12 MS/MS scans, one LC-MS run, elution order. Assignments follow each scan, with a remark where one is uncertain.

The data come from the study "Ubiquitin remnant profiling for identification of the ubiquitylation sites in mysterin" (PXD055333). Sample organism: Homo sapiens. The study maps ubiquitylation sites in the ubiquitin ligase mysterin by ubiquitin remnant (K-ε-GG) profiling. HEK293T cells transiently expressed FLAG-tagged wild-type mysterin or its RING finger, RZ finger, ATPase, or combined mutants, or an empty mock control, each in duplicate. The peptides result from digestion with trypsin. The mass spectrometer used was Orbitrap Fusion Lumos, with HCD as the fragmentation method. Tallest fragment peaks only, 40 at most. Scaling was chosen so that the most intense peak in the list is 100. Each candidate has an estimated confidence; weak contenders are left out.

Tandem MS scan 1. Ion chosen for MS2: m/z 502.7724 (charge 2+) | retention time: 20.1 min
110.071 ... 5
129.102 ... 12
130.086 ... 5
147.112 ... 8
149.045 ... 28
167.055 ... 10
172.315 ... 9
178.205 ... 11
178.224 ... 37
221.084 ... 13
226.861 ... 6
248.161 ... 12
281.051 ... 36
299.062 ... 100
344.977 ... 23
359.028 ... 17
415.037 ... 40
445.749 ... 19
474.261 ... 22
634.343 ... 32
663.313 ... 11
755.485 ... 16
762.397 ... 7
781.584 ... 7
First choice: K[GG]QSEGLTK
Est. probability: 90%
Close rivals: none
Mass error: +0.4 ppm
Share of listed intensity explained: 16%
Precursor neutral mass: 1003.530 Da
Ions assigned:
ion	m/z
y_1	147.11
y_2	248.16
y_6	634.34
y_7	762.40
y_1-H2O	129.10
y_1-NH3	130.09

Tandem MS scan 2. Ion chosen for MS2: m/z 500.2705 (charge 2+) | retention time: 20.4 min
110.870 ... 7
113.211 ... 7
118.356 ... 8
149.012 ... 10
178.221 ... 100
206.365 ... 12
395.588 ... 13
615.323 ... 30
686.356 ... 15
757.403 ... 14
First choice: K[GG]AAPGAAGSR
Est. probability: 90%
Close rivals: none
Mass error: +0.7 ppm
Share of listed intensity explained: 27%
Precursor neutral mass: 998.526 Da
Ions assigned:
ion	m/z
y_7	615.32
y_8	686.36
y_9	757.40

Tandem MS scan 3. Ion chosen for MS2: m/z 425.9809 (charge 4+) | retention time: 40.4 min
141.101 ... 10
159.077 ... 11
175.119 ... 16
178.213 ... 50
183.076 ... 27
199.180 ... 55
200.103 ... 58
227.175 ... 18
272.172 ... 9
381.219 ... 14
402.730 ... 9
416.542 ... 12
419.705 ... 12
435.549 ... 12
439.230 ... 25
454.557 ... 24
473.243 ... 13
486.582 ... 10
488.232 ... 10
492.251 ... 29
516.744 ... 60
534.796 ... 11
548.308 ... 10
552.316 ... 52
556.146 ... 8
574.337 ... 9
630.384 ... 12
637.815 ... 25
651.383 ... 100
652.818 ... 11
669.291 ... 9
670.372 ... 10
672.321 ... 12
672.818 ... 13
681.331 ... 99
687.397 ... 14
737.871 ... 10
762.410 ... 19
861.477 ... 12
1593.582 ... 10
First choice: LLLSK[GG]GHSC[Carbamidomethyl]YRPR
Est. probability: 99%
Close rivals: none
Mass error: +0.3 ppm
Share of listed intensity explained: 42%
Precursor neutral mass: 1699.894 Da
Ions assigned:
ion	m/z
y_1	175.12
y_2	272.17
y_6++	419.71
y_7++	488.23
y_8++	516.74
y_9++	637.82
y_10++	681.33
y_10+++	454.56
y_11++	737.87
y_11+++	492.25
b_2	227.18
y_10-H2O++	672.32
y_10-NH3++	672.82
a_2	199.18

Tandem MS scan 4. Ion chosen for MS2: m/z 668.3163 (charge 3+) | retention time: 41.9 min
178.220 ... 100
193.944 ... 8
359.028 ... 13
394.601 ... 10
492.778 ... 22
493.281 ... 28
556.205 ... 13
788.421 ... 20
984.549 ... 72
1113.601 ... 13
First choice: QSGDGQESTEPVENK[GG]VGK
Est. probability: 55%
Close rivals: QSGDGQESTEPVENKVGK[GG], 5%
Positional isomers that this scan does not fully resolve.
Precursor neutral mass: 2001.927 Da
Ions assigned for the first candidate:
ion	m/z
y_6	788.42
y_8	984.55
y_8++	492.78
y_9	1113.60
b_6-NH3	556.21

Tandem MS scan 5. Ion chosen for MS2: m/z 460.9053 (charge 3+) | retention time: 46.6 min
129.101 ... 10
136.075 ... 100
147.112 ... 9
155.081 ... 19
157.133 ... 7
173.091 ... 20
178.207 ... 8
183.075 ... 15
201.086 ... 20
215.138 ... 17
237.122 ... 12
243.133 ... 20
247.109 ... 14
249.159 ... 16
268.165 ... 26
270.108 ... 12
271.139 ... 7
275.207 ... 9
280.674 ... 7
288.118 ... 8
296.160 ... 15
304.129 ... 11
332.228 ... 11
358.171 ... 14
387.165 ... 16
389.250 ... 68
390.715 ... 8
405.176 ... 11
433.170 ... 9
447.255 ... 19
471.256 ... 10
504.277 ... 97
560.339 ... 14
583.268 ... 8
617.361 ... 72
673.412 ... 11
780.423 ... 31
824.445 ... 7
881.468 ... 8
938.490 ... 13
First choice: EAIEGTYIDK[GG]K
Est. probability: 99%
Close rivals: none
Mass error: +0.6 ppm
Share of listed intensity explained: 71%
Precursor neutral mass: 1379.694 Da
Ions assigned:
ion	m/z
y_1	147.11
y_2	389.25
y_3	504.28
y_4	617.36
y_5	780.42
y_5++	390.72
y_6	881.47
y_7	938.49
b_2	201.09
y_1-H2O	129.10
b_2-H2O	183.08
b_3-H2O	296.16
b_6-H2O	583.27
a_2	173.09
internal IE-CO	215.14
internal IE	243.13
internal EGT-H2O	270.11
internal EGT	288.12
internal DK[GG]	358.17
internal IDK[GG]	471.26
imm. Y	136.08

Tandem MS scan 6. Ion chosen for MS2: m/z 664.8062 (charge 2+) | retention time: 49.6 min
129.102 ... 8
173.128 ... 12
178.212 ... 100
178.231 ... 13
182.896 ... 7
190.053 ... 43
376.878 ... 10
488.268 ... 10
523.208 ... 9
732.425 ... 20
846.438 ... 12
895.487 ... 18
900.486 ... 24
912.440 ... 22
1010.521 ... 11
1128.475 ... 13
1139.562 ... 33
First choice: [Acetyl]-M[Oxidation]EDYTK[GG]IEK
Est. probability: 85%
Close rivals: [Acetyl]-M[Oxidation]EDYTKIEK[GG], 10%
Positional isomers that this scan does not fully resolve.
Mass error: +1.0 ppm
Share of listed intensity explained: 36%
Precursor neutral mass: 1327.598 Da
Ions assigned for the first candidate:
ion	m/z
y_5	732.43
y_6	895.49
y_7	1010.52
y_8	1139.56
b_1	190.05
y_1-H2O	129.10

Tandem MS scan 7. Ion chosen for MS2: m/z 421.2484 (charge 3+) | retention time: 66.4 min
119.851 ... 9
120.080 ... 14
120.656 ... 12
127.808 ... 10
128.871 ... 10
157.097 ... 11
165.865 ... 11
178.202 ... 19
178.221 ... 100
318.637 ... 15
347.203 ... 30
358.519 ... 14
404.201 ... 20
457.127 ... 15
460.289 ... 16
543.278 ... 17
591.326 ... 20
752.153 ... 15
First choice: TTLLK[GG]MLATR
Est. probability: 90%
Close rivals: none
Mass error: +0.8 ppm
Share of listed intensity explained: 19%
Precursor neutral mass: 1260.723 Da
Ions assigned:
ion	m/z
y_3	347.20
y_4	460.29
y_5	591.33

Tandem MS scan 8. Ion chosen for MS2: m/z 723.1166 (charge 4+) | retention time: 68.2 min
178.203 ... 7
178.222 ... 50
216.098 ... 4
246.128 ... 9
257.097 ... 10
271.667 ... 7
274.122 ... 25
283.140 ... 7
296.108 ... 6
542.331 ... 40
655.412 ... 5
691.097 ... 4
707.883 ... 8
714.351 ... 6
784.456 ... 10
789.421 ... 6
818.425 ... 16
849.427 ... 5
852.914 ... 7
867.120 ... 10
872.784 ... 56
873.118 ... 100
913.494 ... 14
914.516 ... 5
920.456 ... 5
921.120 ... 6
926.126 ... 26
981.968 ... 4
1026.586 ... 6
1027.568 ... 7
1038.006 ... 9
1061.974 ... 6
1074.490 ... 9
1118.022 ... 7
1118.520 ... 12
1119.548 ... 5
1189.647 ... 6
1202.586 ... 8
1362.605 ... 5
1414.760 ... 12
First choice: LC[Carbamidomethyl]YSSDHEK[GG]LKPQYLEELPGQLK
Est. probability: 70%
Close rivals: LC[Carbamidomethyl]YSSDHEKLK[GG]PQYLEELPGQLK, 30%
Positional isomers that this scan does not fully resolve.
Precursor neutral mass: 2888.437 Da
Ions assigned for the first candidate:
ion	m/z
y_5	542.33
y_5++	271.67
y_6	655.41
y_7	784.46
y_8	913.49
y_9	1026.59
y_10	1189.65
y_12	1414.76
y_12++	707.88
y_19+++	789.42
y_20+++	818.43
y_21+++	872.78
y_22+++	926.13
b_2	274.12
b_17++	1118.02
a_2	246.13
internal PGQ	283.14
y_21+++ 13C	873.12
b_17++ 13C	1118.52

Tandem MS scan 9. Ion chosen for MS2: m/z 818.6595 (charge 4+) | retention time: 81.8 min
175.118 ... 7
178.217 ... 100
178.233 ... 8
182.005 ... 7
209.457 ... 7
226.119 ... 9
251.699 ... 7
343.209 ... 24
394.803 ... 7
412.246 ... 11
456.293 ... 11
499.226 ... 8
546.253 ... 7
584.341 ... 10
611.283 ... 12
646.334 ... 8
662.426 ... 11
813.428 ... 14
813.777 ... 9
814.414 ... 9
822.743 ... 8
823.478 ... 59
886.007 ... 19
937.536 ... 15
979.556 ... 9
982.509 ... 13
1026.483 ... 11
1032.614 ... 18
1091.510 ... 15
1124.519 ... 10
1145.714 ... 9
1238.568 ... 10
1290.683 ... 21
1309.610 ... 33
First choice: APK[GG]SVTDYDFAPFLNNSPQQNPAAQIPAR
Est. probability: 90%
Close rivals: none
Mass error: +0.9 ppm
Share of listed intensity explained: 47%
Precursor neutral mass: 3270.609 Da
Ions assigned:
ion	m/z
y_1	175.12
y_3	343.21
y_4	456.29
y_5	584.34
y_8	823.48
y_8++	412.25
y_9	937.54
y_12	1290.68
b_9	1091.51
b_9++	546.25
b_10	1238.57
b_11	1309.61
b_10-NH3++	611.28
parent-NH3++++	814.41
internal PQ	226.12

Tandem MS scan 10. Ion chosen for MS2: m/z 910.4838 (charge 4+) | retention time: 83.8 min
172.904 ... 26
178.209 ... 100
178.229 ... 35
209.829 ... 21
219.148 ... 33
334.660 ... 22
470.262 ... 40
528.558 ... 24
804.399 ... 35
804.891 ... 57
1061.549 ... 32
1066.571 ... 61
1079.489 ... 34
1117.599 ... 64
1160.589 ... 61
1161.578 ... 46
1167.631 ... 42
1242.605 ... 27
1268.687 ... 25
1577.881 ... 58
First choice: TLLPHDPTADVFVTPAEEKPIEIQWVK[GG]PEPK
Est. probability: 45%
Close rivals: TLLPHDPTADVFVTPAEEK[GG]PIEIQWVKPEPK, 10%
Positional isomers that this scan does not fully resolve.
Precursor neutral mass: 3637.906 Da
Ions assigned for the first candidate:
ion	m/z
y_4	470.26
y_12	1577.88
y_17++	1066.57
b_11	1160.59

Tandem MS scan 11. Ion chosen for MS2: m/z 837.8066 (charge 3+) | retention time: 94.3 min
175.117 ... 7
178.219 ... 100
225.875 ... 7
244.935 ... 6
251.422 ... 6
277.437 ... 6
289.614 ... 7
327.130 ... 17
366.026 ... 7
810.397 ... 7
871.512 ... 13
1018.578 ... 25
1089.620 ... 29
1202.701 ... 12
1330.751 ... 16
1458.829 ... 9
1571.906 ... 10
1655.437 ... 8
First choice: QSQLQELILQQIAFK[GG]NLVQR
Est. probability: 90%
Close rivals: none
Mass error: +0.4 ppm
Share of listed intensity explained: 50%
Precursor neutral mass: 2510.398 Da
Ions assigned:
ion	m/z
y_1	175.12
y_6	871.51
y_7	1018.58
y_8	1089.62
y_9	1202.70
y_10	1330.75
y_11	1458.83
y_12	1571.91
b_3-NH3	327.13
b_7-NH3	810.40

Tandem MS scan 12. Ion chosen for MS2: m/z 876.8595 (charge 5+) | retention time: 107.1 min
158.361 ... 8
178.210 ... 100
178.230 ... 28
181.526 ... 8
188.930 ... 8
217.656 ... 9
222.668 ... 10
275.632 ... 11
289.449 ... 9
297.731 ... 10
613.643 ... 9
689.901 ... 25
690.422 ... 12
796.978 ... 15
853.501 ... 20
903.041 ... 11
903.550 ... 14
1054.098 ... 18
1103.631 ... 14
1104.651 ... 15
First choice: TPELRDDDFLGGAEC[Carbamidomethyl]SLGQIVSSQVLTLPLMLKPGK[GG]PAGR
Est. probability: 30%
Close rivals: TPELRDDDFLGGAEC[Carbamidomethyl]SLGQIVSSQVLTLPLMLK[GG]PGKPAGR, 30%
Positional isomers that this scan does not fully resolve.
Precursor neutral mass: 4379.261 Da
Ions assigned for the first candidate:
ion	m/z
y_12++	689.90
y_14++	796.98
y_15++	853.50
y_16++	903.04
y_19++	1054.10
y_20++	1103.63
y_16++ 13C	903.55